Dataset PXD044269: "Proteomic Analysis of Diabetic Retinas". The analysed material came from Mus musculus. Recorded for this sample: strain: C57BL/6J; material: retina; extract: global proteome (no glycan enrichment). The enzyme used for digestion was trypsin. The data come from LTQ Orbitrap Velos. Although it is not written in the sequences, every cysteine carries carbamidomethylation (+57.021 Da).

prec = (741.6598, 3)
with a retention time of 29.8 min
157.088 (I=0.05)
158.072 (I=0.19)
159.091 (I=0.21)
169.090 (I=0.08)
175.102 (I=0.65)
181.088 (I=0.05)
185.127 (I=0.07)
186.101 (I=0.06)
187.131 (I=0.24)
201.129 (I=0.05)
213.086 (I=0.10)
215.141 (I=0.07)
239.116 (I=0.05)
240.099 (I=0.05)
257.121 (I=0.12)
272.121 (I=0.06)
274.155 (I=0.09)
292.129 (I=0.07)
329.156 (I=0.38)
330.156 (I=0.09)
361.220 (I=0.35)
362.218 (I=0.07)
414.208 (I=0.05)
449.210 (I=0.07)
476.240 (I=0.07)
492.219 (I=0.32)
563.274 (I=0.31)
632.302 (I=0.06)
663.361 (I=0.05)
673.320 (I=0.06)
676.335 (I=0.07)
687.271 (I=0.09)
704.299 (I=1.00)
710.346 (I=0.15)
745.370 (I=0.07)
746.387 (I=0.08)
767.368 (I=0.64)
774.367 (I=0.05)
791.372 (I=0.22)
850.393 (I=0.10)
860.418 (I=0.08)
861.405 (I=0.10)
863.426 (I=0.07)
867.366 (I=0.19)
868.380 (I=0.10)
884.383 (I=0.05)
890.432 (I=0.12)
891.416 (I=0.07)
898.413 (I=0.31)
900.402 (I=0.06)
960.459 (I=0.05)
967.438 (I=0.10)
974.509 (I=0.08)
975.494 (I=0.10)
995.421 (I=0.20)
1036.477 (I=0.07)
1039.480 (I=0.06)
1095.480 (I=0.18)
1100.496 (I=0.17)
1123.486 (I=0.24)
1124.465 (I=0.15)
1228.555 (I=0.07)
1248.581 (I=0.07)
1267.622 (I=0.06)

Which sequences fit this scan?
RGDYPDYQQWM(+15.99)GFSDSVR (prob. 0.85); or RGDYPDYQQW(+15.99)MGFSDSVR (prob. 0.15)
Positional isomers that this scan does not fully resolve.

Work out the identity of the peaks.
- 159.091: Imm-W
- 213.086: int(PD)
- 292.129: int(YQ)
- 329.156: b3
- 361.220: y3
- 492.219: b4
- 563.274: y5
- 687.271: b6-NH3
- 704.299: b6
- 710.346: y6
- 767.368: y7
- 867.366: b7
- 995.421: b8
- 1036.477: y9-CH4SO
- 1095.480: a9
- 1123.486: b9

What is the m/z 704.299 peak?
The identity of the m/z 704.299 peak is b6: the first 6 residues (RGDYPD), charge 1+.

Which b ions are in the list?
b3, b4, b6, b7, b8 and b9.

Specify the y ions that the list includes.
y3, y5, y6 and y7.